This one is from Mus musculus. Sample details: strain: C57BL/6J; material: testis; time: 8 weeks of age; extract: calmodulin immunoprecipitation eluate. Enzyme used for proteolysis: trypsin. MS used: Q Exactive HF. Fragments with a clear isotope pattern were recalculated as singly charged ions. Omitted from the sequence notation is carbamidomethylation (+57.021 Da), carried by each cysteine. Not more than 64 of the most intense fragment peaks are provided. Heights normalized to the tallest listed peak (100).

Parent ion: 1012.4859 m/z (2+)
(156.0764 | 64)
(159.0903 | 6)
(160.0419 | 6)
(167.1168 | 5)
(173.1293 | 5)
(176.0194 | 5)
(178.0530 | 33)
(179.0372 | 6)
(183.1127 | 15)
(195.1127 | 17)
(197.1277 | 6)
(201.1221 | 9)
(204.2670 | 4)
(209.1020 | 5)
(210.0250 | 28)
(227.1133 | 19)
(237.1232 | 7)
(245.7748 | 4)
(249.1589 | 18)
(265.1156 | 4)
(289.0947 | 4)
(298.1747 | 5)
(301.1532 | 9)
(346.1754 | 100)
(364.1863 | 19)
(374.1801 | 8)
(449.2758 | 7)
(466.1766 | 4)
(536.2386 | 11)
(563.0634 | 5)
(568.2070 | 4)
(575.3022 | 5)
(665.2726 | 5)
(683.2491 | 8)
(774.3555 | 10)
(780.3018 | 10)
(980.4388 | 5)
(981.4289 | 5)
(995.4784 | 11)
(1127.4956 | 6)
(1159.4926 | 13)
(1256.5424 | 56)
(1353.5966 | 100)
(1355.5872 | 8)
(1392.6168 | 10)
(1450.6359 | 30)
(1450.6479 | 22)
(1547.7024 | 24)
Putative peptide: VTYIPPPPPEDEDSIFAH (almost certain)
Calculated mass: 2022.9575 Da
Taxon: Mus musculus
Assigned peaks: {"156.0764": "y1", "227.1133": "y2", "374.1801": "y3", "1159.4926": "y10", "1256.5424": "y11", "1353.5966": "y12", "1547.7024": "y14", "774.3555": "y14²⁺", "201.1221": "b2", "364.1863": "b3", "209.1020": "y2-H2O", "183.1127": "b2-H2O", "346.1754": "b3-H2O", "173.1293": "a2", "167.1168": "PP-CO internal", "195.1127": "PP internal", "237.1232": "TY-CO internal", "265.1156": "TY internal", "536.2386": "PPPED internal", "665.2726": "PPPEDE internal", "683.2491": "PPEDED internal"}